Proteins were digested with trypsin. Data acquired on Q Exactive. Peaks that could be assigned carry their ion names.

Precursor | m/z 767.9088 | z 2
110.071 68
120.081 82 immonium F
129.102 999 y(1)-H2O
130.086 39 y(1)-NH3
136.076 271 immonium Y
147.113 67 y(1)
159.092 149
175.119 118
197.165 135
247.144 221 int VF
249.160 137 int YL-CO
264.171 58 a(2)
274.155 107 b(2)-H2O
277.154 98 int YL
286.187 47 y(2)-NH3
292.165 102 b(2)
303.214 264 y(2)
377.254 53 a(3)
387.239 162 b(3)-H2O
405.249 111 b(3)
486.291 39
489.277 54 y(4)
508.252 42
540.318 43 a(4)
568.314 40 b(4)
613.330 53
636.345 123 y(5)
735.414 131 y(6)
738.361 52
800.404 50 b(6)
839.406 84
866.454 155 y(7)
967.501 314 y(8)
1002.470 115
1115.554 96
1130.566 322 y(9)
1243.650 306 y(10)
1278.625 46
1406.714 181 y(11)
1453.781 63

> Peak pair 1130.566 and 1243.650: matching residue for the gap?
For a gap of 113.084, the match is leucine or isoleucine (L/I), with residue mass 113.084.

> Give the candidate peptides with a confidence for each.
KYLYTMVFADRK
Confidence: 0.99

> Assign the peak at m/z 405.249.
Ion: b(3). m/z: 405.249. Corresponds to the first 3 residues (KYL), charge 1+.

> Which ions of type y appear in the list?
y1, y2, y4, y5, y6, y7, y8, y9, y10 and y11.